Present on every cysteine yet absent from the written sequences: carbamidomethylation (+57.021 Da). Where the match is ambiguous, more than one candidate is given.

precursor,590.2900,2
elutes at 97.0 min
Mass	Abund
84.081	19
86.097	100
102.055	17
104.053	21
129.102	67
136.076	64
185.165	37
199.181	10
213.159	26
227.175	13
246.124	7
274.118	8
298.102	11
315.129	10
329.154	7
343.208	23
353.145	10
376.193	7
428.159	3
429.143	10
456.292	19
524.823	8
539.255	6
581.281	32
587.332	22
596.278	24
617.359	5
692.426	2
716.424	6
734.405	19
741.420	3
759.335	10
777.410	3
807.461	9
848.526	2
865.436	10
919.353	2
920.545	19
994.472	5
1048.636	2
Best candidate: QGEMFMLPAR
P(correct): 90%
Calculated mass: 1178.5576 Da
Mass error: +6.6 ppm
Matched intensity: 44%
Order taken from the database: Q1-E3, P8-R10
Fragment ions:
ion	m/z
y3	343.208
y4	456.292
y5	587.332
y6	734.405
y7	865.436
b3	315.129
b3-NH3	298.102
b4-H2O	428.159
b4-NH3	429.143
precursor-H2O++	581.281
imm(L/I)	86.097
imm(E)	102.055
imm(M)	104.053

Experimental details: Sample species: Caenorhabditis elegans. About 4000 worms per sample lysed with a TissueLyser II, in-solution tryptic digestion, micro-SPE clean-up, LC-MS/MS on a Q Exactive. The sample: material: whole worms; extract: tryptic digest of worm lysate. Proteins were subjected to digestion with trypsin. Spectra from Q Exactive.